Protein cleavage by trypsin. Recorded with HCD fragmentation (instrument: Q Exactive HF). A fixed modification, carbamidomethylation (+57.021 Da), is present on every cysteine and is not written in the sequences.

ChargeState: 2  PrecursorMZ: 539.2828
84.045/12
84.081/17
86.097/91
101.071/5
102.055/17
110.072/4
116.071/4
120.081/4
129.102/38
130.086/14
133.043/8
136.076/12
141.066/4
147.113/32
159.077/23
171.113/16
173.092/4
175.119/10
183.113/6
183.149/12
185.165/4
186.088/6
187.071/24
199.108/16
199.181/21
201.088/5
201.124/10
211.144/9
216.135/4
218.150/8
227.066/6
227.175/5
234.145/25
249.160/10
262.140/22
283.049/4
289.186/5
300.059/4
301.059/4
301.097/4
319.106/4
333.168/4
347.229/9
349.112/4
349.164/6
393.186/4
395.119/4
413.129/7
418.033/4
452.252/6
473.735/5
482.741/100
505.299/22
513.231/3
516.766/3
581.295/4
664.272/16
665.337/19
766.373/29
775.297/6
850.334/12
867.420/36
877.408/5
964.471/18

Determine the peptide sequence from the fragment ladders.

A neutral mass of 1076.551 Da follows from the precursor at m/z 539.2828 with charge 2+.

Start at 19.018 (water plus a proton) and follow the y series from the C-terminus:
y1 147.113: +128.095 = K
y2 218.150: +71.037 = A
y3 289.186: +71.036 = A
y4 452.252: +163.066 = Y
y5 581.295: +129.043 = E
y7 766.373: +185.078 = maybe A + N, or G + Q; order not shown
y8 867.420: +101.047 = T
y9 964.471: +97.051 = P
From the last y ion to the intact peptide (MH+): 113.09 = L/I

From these steps alone: LPT{185.078}EYAAK. Each L may be isoleucine.

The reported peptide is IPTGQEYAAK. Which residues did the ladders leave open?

185.078 = GQ (calculated 185.080)
The whole peptide comes to 1076.550 Da, against 1076.551 measured.

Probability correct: 0.99
Fragment assignments:
482.741	y9^2+
86.097	immonium L/I
129.102	y1-H2O
867.420	y8
147.113	y1
766.373	y7
159.077	internal TG
964.471	y9
102.055	immonium E
84.081	immonium K-NH3
199.108	internal PT
171.113	internal PT-CO
130.086	y1-NH3
136.076	immonium Y
183.149	a2
84.045	immonium E-H2O
201.124	y2-NH3
211.144	b2
218.150	y2
452.252	y4
186.088	internal GQ
473.735	y9-H2O^2+
289.186	y3
101.071	immonium Q
141.066	internal TG-H2O
581.295	y5
513.231	internal PTGQE